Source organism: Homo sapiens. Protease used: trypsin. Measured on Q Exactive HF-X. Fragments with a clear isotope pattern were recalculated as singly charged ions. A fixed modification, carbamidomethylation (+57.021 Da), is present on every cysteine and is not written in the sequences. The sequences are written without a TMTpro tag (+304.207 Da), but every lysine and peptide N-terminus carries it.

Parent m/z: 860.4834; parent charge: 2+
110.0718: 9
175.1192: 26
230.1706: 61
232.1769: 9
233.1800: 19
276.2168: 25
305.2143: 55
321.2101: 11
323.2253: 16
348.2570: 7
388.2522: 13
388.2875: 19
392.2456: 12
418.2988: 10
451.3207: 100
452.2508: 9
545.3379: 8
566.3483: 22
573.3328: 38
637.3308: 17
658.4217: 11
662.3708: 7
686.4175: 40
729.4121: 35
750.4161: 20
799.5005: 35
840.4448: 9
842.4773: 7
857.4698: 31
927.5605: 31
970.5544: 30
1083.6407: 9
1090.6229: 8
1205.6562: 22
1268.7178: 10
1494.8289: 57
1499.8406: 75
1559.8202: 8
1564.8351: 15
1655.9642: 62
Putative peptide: M[Oxidation]GQIIQYDK
Est. probability: 0.99
Formula: C64[13C]14H128N14[15N]4O22S
Matched intensity: 52%
Cleavages seen: 7 of 8
From protein: Probable E3 ubiquitin-protein ligase HERC4 (HERC4, Q5GLZ8)
Taxon: Homo sapiens
Measured neutral mass: 1718.952 Da
Residues whose order the peaks leave open: G2-Q3
Peaks accounted for: 451.3207 is y1+, 566.3483 is y2+, 729.4121 is y3+, 857.4698 is y4+, 970.5544 is y5+, 1083.6407 is y6+, 1268.7178 is y8+, 452.2508 is b1+, 637.3308 is b3+, 750.4161 is b4+, 840.4448 is y4-NH3+, 573.3328 is b3-CH4SO+, 686.4175 is b4-CH4SO+, 799.5005 is b5-CH4SO+, 927.5605 is b6-CH4SO+, 1090.6229 is b7-CH4SO+, 1205.6562 is b8-CH4SO+, 305.2143 is tag ion